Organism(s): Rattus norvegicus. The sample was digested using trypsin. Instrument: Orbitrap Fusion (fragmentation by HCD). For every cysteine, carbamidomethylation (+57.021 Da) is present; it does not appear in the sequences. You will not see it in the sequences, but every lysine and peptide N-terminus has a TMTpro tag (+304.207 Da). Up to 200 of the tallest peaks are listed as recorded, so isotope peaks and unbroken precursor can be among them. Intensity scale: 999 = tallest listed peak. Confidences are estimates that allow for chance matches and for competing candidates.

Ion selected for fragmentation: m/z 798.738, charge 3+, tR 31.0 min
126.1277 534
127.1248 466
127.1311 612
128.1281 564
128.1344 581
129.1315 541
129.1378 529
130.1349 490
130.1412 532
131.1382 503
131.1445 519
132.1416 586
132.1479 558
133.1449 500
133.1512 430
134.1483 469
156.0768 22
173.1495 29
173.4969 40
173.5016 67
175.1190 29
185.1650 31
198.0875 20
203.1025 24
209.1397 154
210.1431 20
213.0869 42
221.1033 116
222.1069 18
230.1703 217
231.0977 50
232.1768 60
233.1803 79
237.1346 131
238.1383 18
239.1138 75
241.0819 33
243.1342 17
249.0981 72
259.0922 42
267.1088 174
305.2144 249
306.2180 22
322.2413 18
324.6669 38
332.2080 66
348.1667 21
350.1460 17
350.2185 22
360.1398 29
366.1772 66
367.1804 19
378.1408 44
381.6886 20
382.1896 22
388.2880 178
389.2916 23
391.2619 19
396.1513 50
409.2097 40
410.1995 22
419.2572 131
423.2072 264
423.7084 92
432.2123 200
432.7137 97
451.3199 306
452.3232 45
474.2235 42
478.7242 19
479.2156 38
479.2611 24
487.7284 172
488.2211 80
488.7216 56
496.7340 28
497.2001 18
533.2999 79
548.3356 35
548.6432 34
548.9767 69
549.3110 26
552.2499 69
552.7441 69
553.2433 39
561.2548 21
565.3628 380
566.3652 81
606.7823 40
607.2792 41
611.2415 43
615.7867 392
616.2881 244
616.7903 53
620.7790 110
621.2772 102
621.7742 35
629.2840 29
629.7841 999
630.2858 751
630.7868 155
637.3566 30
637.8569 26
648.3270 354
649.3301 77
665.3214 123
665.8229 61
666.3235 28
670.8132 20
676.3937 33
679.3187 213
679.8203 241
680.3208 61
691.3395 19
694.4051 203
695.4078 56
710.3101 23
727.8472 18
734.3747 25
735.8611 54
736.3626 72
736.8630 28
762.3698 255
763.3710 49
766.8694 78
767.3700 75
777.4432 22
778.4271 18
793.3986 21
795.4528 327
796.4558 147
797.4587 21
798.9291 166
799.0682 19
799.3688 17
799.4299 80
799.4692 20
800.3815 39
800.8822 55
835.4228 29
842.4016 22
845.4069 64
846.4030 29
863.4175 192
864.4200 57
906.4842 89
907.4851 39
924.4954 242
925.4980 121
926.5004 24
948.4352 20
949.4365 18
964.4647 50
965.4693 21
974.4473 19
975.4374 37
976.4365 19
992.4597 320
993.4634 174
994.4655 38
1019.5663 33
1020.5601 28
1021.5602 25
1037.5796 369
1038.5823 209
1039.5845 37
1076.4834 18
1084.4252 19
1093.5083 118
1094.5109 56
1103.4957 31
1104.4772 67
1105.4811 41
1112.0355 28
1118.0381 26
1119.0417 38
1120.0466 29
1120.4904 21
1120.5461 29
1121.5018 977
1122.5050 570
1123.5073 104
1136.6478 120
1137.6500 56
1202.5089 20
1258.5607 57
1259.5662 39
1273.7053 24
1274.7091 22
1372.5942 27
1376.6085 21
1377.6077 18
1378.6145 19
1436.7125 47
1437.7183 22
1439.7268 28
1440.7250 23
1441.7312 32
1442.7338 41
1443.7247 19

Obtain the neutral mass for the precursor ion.
First m/z − 1.00728, then × 3: 2393.192 Da.

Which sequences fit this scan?
NNDNTEEHVLETENK - secure, 99%

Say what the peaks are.
reporter (126.1277), reporter (127.1248), reporter (127.1311), reporter (128.1281), reporter (128.1344), reporter (129.1315), reporter (129.1378), reporter (130.1349), reporter (130.1412), reporter (131.1382), reporter (131.1445), reporter (132.1416), reporter (132.1479), reporter (133.1449), reporter (133.1512), reporter (134.1483), int TE-28 (203.1025), int HV-28 (209.1397), int HV-28 iso1 (210.1431), int TE-18 (213.0869), int TE (231.0977), int HV (237.1346), int HV iso1 (238.1383), int EH-28 (239.1138), int EE-18 (241.0819), int LE (243.1342), int EH-18 (249.0981), int EE (259.0922), int EH (267.1088), whole tag (305.2144), whole tag iso1 (306.2180), int EHV-18 (348.1667), int HVL (350.2185), int TEE (360.1398), int EHV (366.1772), int EHV iso1 (367.1804), int EEH-18 (378.1408), a1 (391.2619), int EEH (396.1513), b1 (419.2572), y1 (451.3199), y1 iso1 (452.3232), int EHVL (479.2611), int TEEH (497.2001), b2 (533.2999), y2-17 (548.3356), y2 (565.3628), y2 iso1 (566.3652), b8-18^2 (620.7790), b8-18^2 iso1 (621.2772), b8-18^2 iso2 (621.7742), b8^2 (629.7841), b8^2 iso1 (630.2858), b8^2 iso2 (630.7868), y8^2 (637.3566), y8^2 iso1 (637.8569), b3 (648.3270), b3 iso1 (649.3301), y3-18 (676.3937), b9^2 (679.3187), b9^2 iso1 (679.8203), b9^2 iso2 (680.3208), y3 (694.4051), y3 iso1 (695.4078), a4 (734.3747), b10^2 (735.8611), b10^2 iso1 (736.3626), b10^2 iso2 (736.8630), b4 (762.3698), b4 iso1 (763.3710), y4-18 (777.4432), y4-17 (778.4271), y4 (795.4528), y4 iso1 (796.4558), y4 iso2 (797.4587), b11^2 (800.3815), b11^2 iso1 (800.8822), a5 (835.4228), b5-18 (845.4069), b5-18 iso1 (846.4030), b5 (863.4175), b5 iso1 (864.4200), y5-18 (906.4842), y5-18 iso1 (907.4851), y5 (924.4954), y5 iso1 (925.4980), y5 iso2 (926.5004), a6 (964.4647), a6 iso1 (965.4693), b6-18 (974.4473), b6-17 (975.4374), b6-17 iso1 (976.4365), b6 (992.4597), b6 iso1 (993.4634), b6 iso2 (994.4655), y6-18 (1019.5663), y6 (1037.5796), y6 iso1 (1038.5823), y6 iso2 (1039.5845), a7 (1093.5083), a7 iso1 (1094.5109), b7-18 (1103.4957), b7-17 (1104.4772), b7-17 iso1 (1105.4811), b7 (1121.5018), b7 iso1 (1122.5050), b7 iso2 (1123.5073), y7 (1136.6478), y7 iso1 (1137.6500), b8 (1258.5607), b8 iso1 (1259.5662), y8 (1273.7053), y8 iso1 (1274.7091)

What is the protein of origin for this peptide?
B-cell receptor-associated protein (Bcap29, Q5XIU4), residues 164 to 178.